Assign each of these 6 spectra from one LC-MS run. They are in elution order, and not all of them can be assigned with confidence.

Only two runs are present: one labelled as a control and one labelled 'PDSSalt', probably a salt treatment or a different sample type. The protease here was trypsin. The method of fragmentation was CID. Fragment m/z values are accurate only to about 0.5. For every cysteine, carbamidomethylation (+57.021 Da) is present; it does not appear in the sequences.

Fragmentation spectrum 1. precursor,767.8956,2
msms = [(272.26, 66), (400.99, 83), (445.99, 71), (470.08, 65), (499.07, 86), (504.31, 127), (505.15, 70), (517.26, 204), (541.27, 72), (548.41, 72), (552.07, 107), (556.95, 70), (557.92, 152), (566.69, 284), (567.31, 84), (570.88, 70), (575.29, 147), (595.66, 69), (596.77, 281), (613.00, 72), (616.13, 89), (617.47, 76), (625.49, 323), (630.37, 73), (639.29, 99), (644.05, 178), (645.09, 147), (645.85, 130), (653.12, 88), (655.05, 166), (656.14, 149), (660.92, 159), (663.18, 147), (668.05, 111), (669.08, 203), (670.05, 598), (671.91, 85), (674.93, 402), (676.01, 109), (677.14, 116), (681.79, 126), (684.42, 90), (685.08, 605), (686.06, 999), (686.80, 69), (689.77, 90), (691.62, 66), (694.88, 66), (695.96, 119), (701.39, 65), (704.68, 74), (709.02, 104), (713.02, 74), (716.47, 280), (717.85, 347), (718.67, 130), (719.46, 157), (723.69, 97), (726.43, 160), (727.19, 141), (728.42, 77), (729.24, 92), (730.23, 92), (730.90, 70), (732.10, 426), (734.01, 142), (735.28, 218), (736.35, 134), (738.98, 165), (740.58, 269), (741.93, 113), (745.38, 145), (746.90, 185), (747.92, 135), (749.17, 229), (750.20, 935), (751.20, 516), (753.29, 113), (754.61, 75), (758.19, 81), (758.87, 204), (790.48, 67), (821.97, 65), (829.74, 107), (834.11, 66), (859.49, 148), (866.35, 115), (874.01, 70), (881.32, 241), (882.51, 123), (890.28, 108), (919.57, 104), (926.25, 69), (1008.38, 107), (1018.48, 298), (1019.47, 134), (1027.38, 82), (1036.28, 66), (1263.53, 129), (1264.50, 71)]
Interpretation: GEVGPQTIHVPSGEK
How sure: 98%
Close rivals: none in contention
PTMs: none | Share of listed intensity explained: 14% | Bonds covered: 8 of 14
Annotation: y5 = 517.26, y6 = 616.13, y7 = 753.29, y8 = 866.35, y10^2 = 548.41, y11^2 = 596.77, y12^2 = 625.49, y13^2 = 674.93, b9 = 919.57, b10 = 1018.48, precursor-H2O^2 = 758.87, b10 13C = 1019.47

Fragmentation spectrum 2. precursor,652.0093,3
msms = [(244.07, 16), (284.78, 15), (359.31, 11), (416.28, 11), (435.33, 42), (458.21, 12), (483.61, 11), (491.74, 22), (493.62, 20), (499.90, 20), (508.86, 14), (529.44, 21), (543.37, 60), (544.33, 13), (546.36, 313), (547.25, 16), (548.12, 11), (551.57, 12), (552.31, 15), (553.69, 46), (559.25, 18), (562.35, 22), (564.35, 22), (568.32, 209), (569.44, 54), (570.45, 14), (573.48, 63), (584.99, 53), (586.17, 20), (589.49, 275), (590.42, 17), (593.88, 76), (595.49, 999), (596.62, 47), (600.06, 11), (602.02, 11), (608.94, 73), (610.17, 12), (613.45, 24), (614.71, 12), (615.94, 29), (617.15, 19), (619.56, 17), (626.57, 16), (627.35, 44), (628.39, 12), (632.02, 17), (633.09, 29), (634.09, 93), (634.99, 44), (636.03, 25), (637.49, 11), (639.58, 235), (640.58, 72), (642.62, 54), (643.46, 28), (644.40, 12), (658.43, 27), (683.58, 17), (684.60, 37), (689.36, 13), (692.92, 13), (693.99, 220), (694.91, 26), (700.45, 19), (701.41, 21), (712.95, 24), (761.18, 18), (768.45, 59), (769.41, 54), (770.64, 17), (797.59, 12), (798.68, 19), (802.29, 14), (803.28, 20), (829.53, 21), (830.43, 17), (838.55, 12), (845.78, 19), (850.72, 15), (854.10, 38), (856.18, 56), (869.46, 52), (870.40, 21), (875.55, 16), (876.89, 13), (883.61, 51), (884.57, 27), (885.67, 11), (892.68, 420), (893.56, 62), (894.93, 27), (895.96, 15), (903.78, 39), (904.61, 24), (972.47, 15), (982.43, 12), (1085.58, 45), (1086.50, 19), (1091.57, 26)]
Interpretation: VQMPLAM[Oxidation]KGLAYDYLPK
How sure: 55%
Close rivals: something unlisted (confidence 45%)
Annotation: y7 = 869.46, b10 = 1085.58, b10^2 = 543.37, y7 13C = 870.40, b10 13C = 1086.50

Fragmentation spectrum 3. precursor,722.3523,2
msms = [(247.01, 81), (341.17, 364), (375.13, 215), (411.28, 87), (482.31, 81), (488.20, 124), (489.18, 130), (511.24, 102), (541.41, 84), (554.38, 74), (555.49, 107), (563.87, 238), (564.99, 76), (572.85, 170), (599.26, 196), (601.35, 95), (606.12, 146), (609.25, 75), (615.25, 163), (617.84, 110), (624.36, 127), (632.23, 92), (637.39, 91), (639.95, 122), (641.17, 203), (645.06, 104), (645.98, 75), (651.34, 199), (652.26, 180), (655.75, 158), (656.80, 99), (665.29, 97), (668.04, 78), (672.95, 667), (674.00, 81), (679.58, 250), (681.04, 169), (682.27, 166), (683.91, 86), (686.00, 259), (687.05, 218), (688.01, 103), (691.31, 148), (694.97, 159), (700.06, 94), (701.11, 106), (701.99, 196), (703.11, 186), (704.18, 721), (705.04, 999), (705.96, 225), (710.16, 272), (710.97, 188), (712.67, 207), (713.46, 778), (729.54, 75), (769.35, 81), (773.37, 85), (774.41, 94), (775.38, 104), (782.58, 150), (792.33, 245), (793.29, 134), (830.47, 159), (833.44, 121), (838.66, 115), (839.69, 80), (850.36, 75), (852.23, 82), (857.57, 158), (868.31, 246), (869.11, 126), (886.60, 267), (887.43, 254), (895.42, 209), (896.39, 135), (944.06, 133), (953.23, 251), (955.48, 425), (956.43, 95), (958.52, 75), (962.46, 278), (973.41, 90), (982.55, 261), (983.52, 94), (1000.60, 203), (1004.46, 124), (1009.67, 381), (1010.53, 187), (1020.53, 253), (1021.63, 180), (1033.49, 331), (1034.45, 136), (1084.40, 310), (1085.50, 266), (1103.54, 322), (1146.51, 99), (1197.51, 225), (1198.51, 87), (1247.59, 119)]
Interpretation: VFLEYADVDGSTK
How sure: 65%
Close rivals: something unlisted (confidence 35%)
Annotation: y6 = 606.12, y8 = 792.33, y9 = 955.48, y10 = 1084.40, y11 = 1197.51, y12^2 = 672.95, b2 = 247.01, b4 = 489.18, y4-NH3 = 375.13, a5 = 624.36, precursor-H2O^2 = 713.46, y8 13C = 793.29, y9 13C = 956.43, y10 13C = 1085.50, y11 13C = 1198.51

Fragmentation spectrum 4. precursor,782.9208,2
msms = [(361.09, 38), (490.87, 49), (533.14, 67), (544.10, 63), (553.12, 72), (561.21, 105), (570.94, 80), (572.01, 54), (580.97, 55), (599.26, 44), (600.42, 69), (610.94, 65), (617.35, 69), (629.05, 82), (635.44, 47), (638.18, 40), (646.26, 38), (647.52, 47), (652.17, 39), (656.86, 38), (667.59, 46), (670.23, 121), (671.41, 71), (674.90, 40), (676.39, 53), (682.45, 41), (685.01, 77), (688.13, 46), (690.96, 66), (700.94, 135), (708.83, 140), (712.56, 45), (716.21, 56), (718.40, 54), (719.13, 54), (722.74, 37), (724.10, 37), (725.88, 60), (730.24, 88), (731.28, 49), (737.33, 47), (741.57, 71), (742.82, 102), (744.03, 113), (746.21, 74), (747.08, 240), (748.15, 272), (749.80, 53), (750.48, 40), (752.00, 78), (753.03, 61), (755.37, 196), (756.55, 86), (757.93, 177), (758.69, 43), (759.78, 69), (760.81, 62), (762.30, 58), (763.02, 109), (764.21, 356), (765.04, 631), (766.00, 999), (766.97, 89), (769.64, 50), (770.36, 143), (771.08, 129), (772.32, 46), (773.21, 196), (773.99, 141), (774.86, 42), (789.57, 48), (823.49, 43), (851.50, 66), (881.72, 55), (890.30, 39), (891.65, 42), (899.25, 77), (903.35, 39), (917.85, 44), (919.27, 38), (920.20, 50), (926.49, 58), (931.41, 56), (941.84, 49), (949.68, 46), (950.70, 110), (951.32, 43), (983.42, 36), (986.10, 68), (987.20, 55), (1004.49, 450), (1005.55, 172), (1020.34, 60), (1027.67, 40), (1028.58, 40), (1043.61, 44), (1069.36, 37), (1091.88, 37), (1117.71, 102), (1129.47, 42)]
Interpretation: no peptide assigned

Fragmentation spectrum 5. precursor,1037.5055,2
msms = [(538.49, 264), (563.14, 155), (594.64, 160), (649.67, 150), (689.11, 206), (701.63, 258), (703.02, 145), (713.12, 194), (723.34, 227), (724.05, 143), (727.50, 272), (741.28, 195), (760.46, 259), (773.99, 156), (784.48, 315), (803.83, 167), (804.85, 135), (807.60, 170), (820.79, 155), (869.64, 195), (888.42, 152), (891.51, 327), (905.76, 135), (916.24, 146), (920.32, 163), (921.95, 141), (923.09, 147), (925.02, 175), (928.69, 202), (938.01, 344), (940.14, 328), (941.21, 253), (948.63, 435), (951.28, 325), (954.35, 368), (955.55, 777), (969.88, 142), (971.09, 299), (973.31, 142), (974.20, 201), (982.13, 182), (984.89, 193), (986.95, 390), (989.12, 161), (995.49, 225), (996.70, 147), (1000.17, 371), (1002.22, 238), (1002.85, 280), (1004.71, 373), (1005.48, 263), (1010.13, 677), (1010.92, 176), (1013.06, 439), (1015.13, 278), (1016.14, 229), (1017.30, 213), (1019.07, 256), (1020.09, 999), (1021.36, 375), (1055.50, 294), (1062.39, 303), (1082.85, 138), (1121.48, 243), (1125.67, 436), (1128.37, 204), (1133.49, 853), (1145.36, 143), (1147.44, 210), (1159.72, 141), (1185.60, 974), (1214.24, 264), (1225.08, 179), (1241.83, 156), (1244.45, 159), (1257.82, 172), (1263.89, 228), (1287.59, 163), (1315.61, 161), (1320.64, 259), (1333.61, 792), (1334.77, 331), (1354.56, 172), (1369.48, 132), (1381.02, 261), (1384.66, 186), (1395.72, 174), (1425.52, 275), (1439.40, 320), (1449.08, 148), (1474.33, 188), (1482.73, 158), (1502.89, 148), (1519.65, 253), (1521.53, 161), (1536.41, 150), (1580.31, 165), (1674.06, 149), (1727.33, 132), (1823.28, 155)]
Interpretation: no reliable match

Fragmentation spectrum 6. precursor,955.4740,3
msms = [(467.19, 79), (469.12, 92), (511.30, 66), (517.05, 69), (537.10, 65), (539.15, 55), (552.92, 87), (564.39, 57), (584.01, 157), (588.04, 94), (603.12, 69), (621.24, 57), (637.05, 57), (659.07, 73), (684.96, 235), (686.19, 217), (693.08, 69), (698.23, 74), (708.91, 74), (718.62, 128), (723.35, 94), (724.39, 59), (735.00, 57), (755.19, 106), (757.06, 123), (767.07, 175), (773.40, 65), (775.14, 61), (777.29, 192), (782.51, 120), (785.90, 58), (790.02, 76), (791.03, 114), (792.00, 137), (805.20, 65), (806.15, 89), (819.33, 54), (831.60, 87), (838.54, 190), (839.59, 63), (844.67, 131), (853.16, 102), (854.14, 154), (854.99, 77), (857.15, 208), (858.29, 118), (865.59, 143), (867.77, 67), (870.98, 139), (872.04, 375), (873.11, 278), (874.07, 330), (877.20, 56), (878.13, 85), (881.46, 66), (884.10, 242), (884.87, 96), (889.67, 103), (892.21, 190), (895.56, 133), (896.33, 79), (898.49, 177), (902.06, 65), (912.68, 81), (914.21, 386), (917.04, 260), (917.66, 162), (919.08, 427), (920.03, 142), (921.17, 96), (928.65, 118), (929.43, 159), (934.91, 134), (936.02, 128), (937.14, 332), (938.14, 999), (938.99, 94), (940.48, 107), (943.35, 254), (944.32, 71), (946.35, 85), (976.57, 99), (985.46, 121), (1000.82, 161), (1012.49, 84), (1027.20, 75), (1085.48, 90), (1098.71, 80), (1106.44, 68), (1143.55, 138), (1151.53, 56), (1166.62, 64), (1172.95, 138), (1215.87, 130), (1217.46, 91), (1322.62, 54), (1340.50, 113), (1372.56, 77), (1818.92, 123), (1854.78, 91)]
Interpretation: no confident match